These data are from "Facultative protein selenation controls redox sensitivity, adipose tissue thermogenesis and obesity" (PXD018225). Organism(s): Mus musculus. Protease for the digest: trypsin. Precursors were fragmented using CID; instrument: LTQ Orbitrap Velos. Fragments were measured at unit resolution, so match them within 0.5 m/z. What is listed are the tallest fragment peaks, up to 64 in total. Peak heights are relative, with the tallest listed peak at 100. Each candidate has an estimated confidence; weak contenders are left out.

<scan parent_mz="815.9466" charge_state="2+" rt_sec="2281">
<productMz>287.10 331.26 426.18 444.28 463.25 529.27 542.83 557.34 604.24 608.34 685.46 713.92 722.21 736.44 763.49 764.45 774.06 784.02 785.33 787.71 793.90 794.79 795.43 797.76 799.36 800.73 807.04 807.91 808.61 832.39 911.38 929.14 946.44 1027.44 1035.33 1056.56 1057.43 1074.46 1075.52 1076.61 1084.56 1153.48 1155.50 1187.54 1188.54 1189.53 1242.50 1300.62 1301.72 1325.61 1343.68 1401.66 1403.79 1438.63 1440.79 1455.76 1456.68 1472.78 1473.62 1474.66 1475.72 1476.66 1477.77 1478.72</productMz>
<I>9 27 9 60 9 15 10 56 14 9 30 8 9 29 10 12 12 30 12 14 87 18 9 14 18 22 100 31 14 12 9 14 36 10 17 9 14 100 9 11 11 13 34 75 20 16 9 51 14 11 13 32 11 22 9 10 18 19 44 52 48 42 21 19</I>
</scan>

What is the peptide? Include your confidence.
(+229.16)-TLIQNC(+125.05)GASTIR (99%)

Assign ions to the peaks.
- y6, 604.24
- y7, 832.39
- y8, 946.44
- y9, 1074.46
- y10, 1187.54
- y11, 1300.62
- b1, 331.26
- b2, 444.28
- b3, 557.34
- b4, 685.46
- b5, 799.36
- b6, 1027.44
- b7, 1084.56
- b8, 1155.50
- b9, 1242.50
- b10, 1343.68
- b11, 1456.68
- y9-17, 1057.43
- b2-18, 426.18
- b10-18, 1325.61
- b11-18, 1438.63
- a3 or y5-18, 529.27
- precursor-18(2+), 807.04
- y9 iso1, 1075.52
- y10 iso1, 1188.54
- y11 iso1, 1301.72